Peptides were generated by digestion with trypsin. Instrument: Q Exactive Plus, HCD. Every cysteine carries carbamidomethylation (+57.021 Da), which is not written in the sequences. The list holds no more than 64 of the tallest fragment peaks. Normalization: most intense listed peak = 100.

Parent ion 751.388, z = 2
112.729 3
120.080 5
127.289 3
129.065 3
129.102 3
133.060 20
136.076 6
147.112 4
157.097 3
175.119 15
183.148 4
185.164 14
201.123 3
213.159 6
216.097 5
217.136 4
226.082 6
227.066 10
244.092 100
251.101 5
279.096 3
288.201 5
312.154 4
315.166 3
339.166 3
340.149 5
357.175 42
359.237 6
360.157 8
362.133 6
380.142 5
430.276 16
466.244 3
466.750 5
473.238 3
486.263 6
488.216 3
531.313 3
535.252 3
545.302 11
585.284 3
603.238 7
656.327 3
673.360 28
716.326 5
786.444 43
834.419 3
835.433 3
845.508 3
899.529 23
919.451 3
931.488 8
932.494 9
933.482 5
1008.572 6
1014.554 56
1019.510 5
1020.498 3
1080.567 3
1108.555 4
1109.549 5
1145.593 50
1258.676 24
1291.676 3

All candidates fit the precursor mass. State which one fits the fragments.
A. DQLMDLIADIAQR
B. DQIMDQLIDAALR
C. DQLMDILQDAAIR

Option C, DQLMDILQDAAIR. Count the b and y ions that match: 12 for A, 13 for B and 16 for C.

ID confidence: 99%
Ion assignments: 175.119: y1; 288.201: y2; 359.237: y3; 430.276: y4; 545.302: y5; 673.360: y6; 786.444: y7; 899.529: y8; 1014.554: y9; 1145.593: y10; 1258.676: y11; 244.092: b2; 357.175: b3; 488.216: b4; 603.238: b5; 716.326: b6; 226.082: b2-H2O; 227.066: b2-NH3; 339.166: b3-H2O; 340.149: b3-NH3; 216.097: a2; 360.157: int. LMD; 473.238: int. LMDI